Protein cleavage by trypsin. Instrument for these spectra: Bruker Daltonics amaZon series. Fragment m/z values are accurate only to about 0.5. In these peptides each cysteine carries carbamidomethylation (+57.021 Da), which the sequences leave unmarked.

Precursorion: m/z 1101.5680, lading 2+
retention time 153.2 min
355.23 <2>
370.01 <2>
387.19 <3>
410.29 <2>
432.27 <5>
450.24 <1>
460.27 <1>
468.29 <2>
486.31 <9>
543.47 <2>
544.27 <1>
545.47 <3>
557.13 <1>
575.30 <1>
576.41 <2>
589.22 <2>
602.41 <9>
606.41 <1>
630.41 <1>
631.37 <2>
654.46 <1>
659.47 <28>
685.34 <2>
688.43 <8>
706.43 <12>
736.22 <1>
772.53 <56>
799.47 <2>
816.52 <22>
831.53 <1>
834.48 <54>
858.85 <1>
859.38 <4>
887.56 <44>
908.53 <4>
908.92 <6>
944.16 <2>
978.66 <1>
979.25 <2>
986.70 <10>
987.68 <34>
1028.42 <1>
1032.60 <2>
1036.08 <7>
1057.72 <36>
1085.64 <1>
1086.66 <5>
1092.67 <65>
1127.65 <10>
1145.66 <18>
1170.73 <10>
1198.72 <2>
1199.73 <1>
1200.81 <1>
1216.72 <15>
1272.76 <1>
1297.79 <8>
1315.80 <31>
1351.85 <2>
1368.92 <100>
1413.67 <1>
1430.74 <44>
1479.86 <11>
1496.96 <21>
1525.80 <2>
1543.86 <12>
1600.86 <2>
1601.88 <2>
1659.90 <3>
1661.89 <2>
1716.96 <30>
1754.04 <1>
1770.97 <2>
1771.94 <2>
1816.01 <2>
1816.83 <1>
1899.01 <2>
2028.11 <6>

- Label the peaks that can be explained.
  432.27 [y3] | 545.47 [y4] | 602.41 [y5] | 659.47 [y6] | 772.53 [y7] | 887.56 [y8] | 986.70 [y9] | 1057.72 [y10] | 1170.73 [y11] | 1368.92 [y13] | 1496.96 [y14] | 1659.90 [y15] | 1716.96 [y16] | 859.38 [y16^2] | 908.92 [y17^2] | 944.16 [y18^2] | 987.68 [y19^2] | 1036.08 [y20^2] | 387.19 [b4] | 486.31 [b5] | 706.43 [b7] | 834.48 [b8] | 1032.60 [b10] | 1145.66 [b11] | 1216.72 [b12] | 1315.80 [b13] | 1430.74 [b14] | 1543.86 [b15] | 1600.86 [b16] | 1770.97 [b18] | 2028.11 [b20] | 1479.86 [y14-17] | 468.29 [b5-18] | 688.43 [b7-18] | 816.52 [b8-18] | 1127.65 [b11-18] | 1198.72 [b12-18] | 1297.79 [b13-18] | 1092.67 [p-18^2] | 1601.88 [b16 isotope] | 1771.94 [b18 isotope]

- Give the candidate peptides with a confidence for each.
  1. MPSAVGYQPTLAVDLGGLQER 99%

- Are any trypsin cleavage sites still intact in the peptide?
  None present.

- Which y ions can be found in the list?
  y3, y4, y5, y6, y7, y8, y9, y10, y11, y13, y14, y15, y16, y17, y18, y19 and y20.

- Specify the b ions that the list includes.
  b4, b5, b7, b8, b10, b11, b12, b13, b14, b15, b16, b18 and b20.